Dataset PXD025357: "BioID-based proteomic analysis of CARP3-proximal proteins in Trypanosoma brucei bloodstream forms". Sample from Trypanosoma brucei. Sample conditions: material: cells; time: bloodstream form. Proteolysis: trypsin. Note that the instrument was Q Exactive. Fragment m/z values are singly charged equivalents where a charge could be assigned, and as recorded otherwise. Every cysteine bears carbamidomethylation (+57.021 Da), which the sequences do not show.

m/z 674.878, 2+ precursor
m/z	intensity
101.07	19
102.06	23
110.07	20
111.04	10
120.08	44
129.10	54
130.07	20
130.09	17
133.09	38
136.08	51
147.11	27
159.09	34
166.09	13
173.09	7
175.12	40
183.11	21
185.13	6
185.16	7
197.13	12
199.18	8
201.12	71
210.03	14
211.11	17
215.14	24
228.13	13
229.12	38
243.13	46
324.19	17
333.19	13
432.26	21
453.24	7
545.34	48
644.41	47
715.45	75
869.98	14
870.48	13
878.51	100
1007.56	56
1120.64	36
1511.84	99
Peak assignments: 175.12: y1 | 333.19: y3 | 432.26: y4 | 545.34: y5 | 644.41: y6 | 715.45: y7 | 878.51: y8 | 1007.56: y9 | 1120.64: y10 | 229.12: b2 | 211.11: b2-H2O | 324.19: b3-H2O | 453.24: b4-H2O | 102.06: a1 | 201.12: a2 | 215.14: int(LE-CO) | 243.13: int(LE) | 136.08: imm. Y
Peptide matches:
1. EVLEYAVLVSAR, 99%
PTMs: none
Intensity explained: 59%
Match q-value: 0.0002
Species: Trypanosoma brucei